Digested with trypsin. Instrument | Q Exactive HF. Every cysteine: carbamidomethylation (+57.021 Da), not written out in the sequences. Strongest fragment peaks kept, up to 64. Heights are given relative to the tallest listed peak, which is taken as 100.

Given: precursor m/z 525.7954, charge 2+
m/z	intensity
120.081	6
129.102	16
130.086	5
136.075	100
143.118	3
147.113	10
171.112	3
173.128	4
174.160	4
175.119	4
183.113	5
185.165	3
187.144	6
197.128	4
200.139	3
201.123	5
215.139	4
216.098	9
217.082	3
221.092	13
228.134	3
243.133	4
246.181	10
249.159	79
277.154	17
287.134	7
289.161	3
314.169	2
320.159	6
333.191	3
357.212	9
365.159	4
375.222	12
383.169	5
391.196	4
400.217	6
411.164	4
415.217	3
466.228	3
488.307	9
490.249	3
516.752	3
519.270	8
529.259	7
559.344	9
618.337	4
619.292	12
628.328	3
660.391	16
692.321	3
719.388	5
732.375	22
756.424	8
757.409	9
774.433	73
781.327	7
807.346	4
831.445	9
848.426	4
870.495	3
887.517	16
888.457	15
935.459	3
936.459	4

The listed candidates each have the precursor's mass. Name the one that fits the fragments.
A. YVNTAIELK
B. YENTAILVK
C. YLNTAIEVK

C - YLNTAIEVK. Ion matches (b and y): 2 for A, 4 for B and 10 for C.

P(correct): 99%
What each peak is:
mz,ion
129.102,y1-H2O+
130.086,y1-NH3+
136.075,immonium Y
147.113,y1+
200.139,int LN-CO
215.139,int IE-CO
216.098,int NT
228.134,int LN
243.133,int IE
246.181,y2+
249.159,a2+
277.154,b2+
287.134,int NTA
314.169,int AIE
357.212,y3-H2O+
375.222,y3+
391.196,b3+
400.217,int LNTA
415.217,int TAIE
488.307,y4+
559.344,y5+
660.391,y6+
756.424,y7-H2O+
757.409,y7-NH3+
774.433,y7+
870.495,y8-NH3+
887.517,y8+
Apparently also in the isolation window: YGVIEDVEK/2 at m/z 526.27, with b2+ 221.092, b3+ 320.159, y4+ 490.249, y5+ 619.292, y6+ 732.375, y7+ 831.445